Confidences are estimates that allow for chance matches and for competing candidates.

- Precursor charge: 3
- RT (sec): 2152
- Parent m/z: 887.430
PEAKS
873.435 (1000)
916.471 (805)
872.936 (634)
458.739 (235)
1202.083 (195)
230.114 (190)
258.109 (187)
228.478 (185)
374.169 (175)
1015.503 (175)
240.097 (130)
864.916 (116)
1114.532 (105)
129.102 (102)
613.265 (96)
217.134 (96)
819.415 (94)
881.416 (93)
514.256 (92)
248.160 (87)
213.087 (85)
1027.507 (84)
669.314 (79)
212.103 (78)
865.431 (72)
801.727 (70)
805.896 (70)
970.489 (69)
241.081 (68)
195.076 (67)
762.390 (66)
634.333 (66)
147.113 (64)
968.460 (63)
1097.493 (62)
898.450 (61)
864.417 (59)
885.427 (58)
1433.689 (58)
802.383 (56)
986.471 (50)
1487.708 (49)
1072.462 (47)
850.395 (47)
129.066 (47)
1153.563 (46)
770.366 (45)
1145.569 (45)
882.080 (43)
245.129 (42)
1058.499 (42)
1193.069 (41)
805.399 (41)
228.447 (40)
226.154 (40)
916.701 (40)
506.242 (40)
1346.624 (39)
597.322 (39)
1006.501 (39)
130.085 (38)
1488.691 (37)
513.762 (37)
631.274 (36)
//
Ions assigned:
147.113 → y1
248.160 → y2
506.242 → y4
634.333 → y5
762.390 → y7
819.415 → y8
916.471 → y9
458.739 → y9 2+
1145.569 → y11
1433.689 → y15
1015.503 → y20 2+
1153.563 → y22 2+
1202.083 → y23 2+
801.727 → y23 3+
258.109 → b2
631.274 → b5
129.102 → y1-H2O
130.085 → y1-NH3
802.383 → y8-NH3
898.450 → y9-H2O
1027.507 → y10-NH3
513.762 → y10-H2O 2+
514.256 → y10-NH3 2+
1006.501 → y20-H2O 2+
1193.069 → y23-H2O 2+
240.097 → b2-H2O
241.081 → b2-NH3
613.265 → b5-H2O
1097.493 → b9-NH3
230.114 → a2
881.416 → prec-H2O 3+
129.066 → int GA
212.103 → int PGG
217.134 → int PF-CO
226.154 → int PK
245.129 → int PF
374.169 → int EPF
597.322 → int PKEEI
Assignment: QEPFEPKEEISGSGTQPGGAKEETK
Certainty: secure
Alternatives: none
Modifications: none; Formula: C113H178N30O44; Calculated monoisotopic mass: 2659.2613 Da; Backbone bonds with an ion: 12 of 24; From protein: Zinc finger and BTB domain-containing protein 9 (ZBTB9, Q96C00); Residues: 287-311; Species: Homo sapiens

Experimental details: Derived from Homo sapiens. Sample details: strain: HEK-293T; material: nuclear extract; extract: mNeonGreen-Trap immunoprecipitation. Digest: trypsin. Fragment spectra were generated by HCD and measured on Orbitrap Exploris 480.